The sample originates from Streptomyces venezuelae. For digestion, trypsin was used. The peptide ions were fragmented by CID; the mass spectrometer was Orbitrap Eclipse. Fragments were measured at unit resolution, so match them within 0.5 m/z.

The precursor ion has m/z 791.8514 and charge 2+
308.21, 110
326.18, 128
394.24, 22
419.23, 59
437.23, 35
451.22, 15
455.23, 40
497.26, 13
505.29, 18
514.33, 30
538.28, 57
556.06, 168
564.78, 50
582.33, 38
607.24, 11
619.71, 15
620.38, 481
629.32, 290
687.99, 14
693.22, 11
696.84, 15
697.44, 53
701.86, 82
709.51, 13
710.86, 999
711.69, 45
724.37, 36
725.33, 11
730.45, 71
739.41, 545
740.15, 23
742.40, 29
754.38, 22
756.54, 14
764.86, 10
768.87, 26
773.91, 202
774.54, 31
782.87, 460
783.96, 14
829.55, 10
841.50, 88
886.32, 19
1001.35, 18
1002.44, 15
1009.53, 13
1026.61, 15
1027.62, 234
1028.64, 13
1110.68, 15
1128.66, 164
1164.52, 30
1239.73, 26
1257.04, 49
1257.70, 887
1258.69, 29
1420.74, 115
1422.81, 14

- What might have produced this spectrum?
  1. (+304.21)-NYDGSWTEYGS, probability 99%

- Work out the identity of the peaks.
  1257.70 = b8, 782.87 = prec-H2O^2+, 1027.62 = b6, 1128.66 = b7, 326.18 = y3, 1420.74 = b9, 308.21 = y3-H2O, 841.50 = b5, 419.23 = b1, 538.28 = y5-H2O, 697.44 = b3, 455.23 = y4, 582.33 = b2, 724.37 = y6-H2O, 437.23 = y4-H2O, 1164.52 = y10, 1258.69 = b8 isotope, 742.40 = y6, 1239.73 = b8-H2O, 754.38 = b4, 1028.64 = b6 isotope, 1009.53 = b6-H2O, 725.33 = y6-H2O isotope

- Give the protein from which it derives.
  Sulfurtransferase (DEJ50_15180, A0A5P2D455), residues 259 to 269; the same sequence is also encoded elsewhere (other genes: 5).